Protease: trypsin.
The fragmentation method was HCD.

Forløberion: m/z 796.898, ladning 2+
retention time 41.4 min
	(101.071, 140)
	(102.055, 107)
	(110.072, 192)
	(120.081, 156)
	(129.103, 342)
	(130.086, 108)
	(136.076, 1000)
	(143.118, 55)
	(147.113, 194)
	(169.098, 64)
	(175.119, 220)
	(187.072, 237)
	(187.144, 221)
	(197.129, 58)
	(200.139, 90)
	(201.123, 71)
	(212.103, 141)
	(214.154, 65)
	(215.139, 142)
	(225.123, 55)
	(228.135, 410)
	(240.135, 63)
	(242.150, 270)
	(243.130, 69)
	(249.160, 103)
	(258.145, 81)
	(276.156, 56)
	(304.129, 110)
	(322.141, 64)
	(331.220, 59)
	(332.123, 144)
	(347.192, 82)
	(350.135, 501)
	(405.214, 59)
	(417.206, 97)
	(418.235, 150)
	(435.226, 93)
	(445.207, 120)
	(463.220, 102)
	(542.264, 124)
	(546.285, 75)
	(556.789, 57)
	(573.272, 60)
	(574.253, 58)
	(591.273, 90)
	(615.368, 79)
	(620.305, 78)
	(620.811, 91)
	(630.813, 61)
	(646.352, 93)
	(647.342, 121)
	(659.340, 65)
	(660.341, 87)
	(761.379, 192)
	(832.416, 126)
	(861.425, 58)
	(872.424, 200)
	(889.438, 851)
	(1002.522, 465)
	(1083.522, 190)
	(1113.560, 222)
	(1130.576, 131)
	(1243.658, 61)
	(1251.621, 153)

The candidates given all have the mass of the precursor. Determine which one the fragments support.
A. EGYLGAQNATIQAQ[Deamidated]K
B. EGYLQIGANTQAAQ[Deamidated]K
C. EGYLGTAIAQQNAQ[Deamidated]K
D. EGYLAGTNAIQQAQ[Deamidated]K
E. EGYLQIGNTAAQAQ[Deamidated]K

B: EGYLQIGANTQAAQ[Deamidated]K.

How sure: 99%
Identified fragments:
101.071,imm. Q
102.055,a1
129.103,y1-18
130.086,y1-17
136.076,imm. Y
147.113,y1
187.072,b2
214.154,internal LQ-28
242.150,internal LQ
258.145,y2-18
276.156,y2
322.141,a3
332.123,b3-18
347.192,y3
350.135,b3
405.214,internal YLQ
418.235,y4
435.226,a4
445.207,b4-18
463.220,b4
546.285,y5
556.789,y11-18(2+)
573.272,b5-18
574.253,b5-17
591.273,b5
647.342,y6
761.379,b7
832.416,b8
872.424,y9-17
889.438,y9
1002.522,y10
1113.560,y11-17
1130.576,y11
1243.658,y12